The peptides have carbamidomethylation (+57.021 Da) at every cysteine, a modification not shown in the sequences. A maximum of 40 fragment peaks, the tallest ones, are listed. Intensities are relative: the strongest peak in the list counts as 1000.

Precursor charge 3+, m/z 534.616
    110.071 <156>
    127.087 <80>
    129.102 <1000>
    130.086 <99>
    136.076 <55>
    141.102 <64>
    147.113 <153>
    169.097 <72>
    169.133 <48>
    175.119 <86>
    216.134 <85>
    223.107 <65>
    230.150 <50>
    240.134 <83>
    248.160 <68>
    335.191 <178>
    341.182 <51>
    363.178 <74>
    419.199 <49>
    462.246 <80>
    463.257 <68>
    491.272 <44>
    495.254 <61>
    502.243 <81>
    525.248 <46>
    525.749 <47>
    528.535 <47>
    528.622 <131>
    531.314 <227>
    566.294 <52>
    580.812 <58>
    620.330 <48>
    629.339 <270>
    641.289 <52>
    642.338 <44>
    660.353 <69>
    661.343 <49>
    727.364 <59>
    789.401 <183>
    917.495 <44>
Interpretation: ESKPAATKEEPVSTK
Probability correct: 99%
Modifications: none
Matched intensity: 68%
Backbone bonds with an ion: 9 of 14
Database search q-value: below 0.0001
Source protein: Cyclin-dependent kinase 13 (Cdk13, Q69ZA1)
Location: 567-581
Species: Mus musculus
Residues whose order the peaks leave open: E1-K3, A5-T7, P11-V12
Fragment ions:
| m/z | ion |
|---|---|
| 129.102 | y1-H2O+ |
| 130.086 | y1-NH3+ |
| 141.102 | PA-CO internal |
| 147.113 | y1+ |
| 169.097 | PA internal |
| 216.134 | SK internal |
| 230.150 | y2-H2O+ |
| 240.134 | PAA internal |
| 248.160 | y2+ |
| 335.191 | y3+ |
| 341.182 | PAAT internal |
| 495.254 | b5-H2O+ |
| 531.314 | y5+ |
| 566.294 | b6-H2O+ |
| 580.812 | y11++ |
| 620.330 | y12-H2O++ |
| 629.339 | y12++ |
| 660.353 | y6+ |
| 789.401 | y7+ |
| 917.495 | y8+ |

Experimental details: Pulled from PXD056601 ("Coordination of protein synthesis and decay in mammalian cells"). The analysed material came from Mus musculus. Proteolytic enzyme: trypsin. Setup: Orbitrap Exploris 480, HCD.